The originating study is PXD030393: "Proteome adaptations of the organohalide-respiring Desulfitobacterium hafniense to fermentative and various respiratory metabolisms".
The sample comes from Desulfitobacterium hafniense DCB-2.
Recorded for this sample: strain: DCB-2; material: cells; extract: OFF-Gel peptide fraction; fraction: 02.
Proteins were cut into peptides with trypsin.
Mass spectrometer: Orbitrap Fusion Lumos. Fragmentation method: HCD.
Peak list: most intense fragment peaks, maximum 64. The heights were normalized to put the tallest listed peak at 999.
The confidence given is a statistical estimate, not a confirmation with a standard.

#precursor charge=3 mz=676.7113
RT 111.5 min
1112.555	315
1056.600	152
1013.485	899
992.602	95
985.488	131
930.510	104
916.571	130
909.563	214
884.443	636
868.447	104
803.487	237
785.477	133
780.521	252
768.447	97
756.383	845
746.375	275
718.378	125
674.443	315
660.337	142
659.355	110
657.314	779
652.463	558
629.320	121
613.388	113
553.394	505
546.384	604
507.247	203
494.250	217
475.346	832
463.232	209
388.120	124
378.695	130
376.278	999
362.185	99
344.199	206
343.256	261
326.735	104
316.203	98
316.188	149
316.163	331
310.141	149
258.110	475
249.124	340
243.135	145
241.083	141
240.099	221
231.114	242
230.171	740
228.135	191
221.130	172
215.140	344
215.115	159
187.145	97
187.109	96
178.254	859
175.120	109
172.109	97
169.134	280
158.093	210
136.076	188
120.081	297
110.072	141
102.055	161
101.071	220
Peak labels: 376.278 -> y1 | 475.346 -> y2 | 546.384 -> y3 | 674.443 -> y4 | 803.487 -> y5 | 916.571 -> y6 | 494.250 -> b2 | 657.314 -> b3 | 756.383 -> b4 | 884.443 -> b5 | 1013.485 -> b6 | 1112.555 -> b7 | 785.477 -> y5-H2O | 629.320 -> a3 | 985.488 -> a6 | 215.140 -> int(LE-CO) | 228.135 -> int(VQ) | 240.099 -> int(QE-H2O) | 243.135 -> int(LE) | 258.110 -> int(QE) | 101.071 -> immonium Q | 102.055 -> immonium E | 136.076 -> immonium Y | 230.171 -> intact tag
Candidate: [TMT6plex]-M[Dioxidation]TYVQEVLEQAVK[TMT6plex] (0.90)
Modified residues: a TMT 6/10/11-plex tag on the N-terminus, dioxidation on M1 and a TMT 6/10/11-plex tag on K13
Molecular formula: C84[13C]8H152N18[15N]2O28S
Calculated monoisotopic mass: 2027.1015 Da
Precursor error: +5.2 ppm
Bonds covered: 11 of 12
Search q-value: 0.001
Protein match: Glutamate dehydrogenase (Dhaf_4852, B8G0B1)
Protein's organism: Desulfitobacterium hafniense
Residues whose order the peaks leave open: M1-T2